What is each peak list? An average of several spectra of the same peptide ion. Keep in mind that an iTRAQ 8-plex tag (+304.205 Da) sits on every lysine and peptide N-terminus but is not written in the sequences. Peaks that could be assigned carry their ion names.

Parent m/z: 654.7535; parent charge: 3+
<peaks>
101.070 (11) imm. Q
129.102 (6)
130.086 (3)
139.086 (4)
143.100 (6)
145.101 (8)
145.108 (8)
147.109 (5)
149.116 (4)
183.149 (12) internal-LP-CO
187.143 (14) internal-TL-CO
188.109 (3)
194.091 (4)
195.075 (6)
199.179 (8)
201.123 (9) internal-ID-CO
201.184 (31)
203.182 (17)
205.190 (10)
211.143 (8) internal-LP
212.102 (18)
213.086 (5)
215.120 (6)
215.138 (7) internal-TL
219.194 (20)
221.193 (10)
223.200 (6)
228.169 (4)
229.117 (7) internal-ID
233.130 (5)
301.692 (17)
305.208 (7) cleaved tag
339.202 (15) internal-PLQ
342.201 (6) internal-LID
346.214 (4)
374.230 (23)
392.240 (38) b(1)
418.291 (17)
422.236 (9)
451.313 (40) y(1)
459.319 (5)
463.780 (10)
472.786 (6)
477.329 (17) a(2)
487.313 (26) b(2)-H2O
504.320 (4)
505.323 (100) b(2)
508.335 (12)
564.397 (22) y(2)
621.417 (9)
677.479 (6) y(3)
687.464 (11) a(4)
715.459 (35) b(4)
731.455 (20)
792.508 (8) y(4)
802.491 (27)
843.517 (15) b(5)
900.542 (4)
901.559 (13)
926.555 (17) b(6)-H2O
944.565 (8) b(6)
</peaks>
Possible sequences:
1) SLPLQTLIDILK, probability 99%
PTMs: only the fixed ones
Molecular formula: C77[13C]14H160N20[15N]2O24
Calculated monoisotopic mass: 1961.2386 Da
Intensity explained: 54%
Residues whose order the peaks leave open: P3-L4

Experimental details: The sample was obtained from Arabidopsis thaliana. Peptides were fragmented with HCD.